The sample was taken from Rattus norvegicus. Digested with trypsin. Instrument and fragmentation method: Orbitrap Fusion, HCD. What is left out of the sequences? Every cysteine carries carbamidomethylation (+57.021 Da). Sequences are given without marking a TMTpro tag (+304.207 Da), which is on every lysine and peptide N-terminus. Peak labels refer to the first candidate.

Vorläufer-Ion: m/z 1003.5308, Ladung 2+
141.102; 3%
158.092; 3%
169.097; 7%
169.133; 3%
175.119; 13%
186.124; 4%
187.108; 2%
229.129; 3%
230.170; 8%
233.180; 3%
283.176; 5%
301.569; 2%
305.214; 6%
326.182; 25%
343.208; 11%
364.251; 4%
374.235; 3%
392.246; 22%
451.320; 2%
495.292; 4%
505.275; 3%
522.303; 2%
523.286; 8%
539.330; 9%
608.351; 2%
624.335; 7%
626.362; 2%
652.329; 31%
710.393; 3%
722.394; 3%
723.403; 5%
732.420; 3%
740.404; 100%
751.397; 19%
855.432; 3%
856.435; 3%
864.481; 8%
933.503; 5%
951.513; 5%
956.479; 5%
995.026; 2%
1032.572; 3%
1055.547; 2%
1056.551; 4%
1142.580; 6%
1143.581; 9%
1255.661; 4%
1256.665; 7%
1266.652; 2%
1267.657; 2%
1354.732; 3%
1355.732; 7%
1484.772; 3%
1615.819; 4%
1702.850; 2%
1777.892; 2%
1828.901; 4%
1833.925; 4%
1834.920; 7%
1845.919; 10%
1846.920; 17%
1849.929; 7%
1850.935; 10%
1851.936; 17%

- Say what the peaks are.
  y1 +R 175.119
y3 +PA 343.208
y5 +PV 539.330
y6 +S 626.362
y8 +GG 740.404
y9 +D 855.432
y10 +T 956.479
y11 +V 1055.547
y12 +S 1142.580
y13 +L 1255.661
y14 +V 1354.732
b1 +S 392.246
b2 +M 523.286
b3 +E 652.329
b4 +V 751.397
b5 +L 864.481
b6 +S 951.513
b9 +VTD 1266.652
y1-17 158.092
y2-17 229.129
y3-17 326.182
y5-17 522.303
y6-18 608.351
y8-18 722.394
b2-18 505.275
b6-18 933.503
b7-18 1032.572
a1 364.251
a2 495.292
a3 624.335
a4 723.403
p-17(2+) 995.026
internal PA-28 141.102
internal PA 169.097
internal SV 187.108
intact tag 305.214
y9+i 856.435
b9+i 1267.657

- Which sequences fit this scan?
  SMEVLSVTDGGSPVPAR
Match confidence: almost certain, 99%

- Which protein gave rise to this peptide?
  Serine/threonine-protein kinase BRSK2 (Brsk2, D3ZML2), residues 383 to 399.

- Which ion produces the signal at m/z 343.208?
  m/z 343.208 is identified as y3, representing the last 3 residues (PAR), charge 1+.

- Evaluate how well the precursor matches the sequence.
  Computed m/z 1003.5310, giving -0.2 ppm error.

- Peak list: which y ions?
  y1, y3, y5, y6, y8, y9, y10, y11, y12, y13 and y14.